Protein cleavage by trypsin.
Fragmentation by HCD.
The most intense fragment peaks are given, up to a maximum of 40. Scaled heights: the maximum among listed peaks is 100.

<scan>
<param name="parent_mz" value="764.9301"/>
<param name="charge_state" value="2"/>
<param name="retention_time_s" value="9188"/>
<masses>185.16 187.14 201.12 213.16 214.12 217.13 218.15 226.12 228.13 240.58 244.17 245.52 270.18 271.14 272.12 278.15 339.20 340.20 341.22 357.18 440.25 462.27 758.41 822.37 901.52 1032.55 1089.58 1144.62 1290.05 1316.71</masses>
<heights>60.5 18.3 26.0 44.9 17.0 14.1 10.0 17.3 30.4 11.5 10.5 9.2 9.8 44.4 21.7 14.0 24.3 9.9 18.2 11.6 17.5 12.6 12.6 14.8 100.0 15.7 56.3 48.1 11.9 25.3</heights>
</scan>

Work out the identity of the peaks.
278.15 [y2] | 462.27 [y4] | 901.52 [y8] | 1032.55 [y9] | 1089.58 [y10] | 1316.71 [y13] | 213.16 [b2] | 341.22 [b4] | 185.16 [a2] | 214.12 [int(GVG)] | 226.12 [int(PQ)] | 228.13 [int(VAG)] | 339.20 [int(PQL)] | 440.25 [int(PQLT)]

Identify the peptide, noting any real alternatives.
IVAGVGMPQLTAIMK
Probability: 0.99

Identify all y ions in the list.
y2, y4, y8, y9, y10 and y13.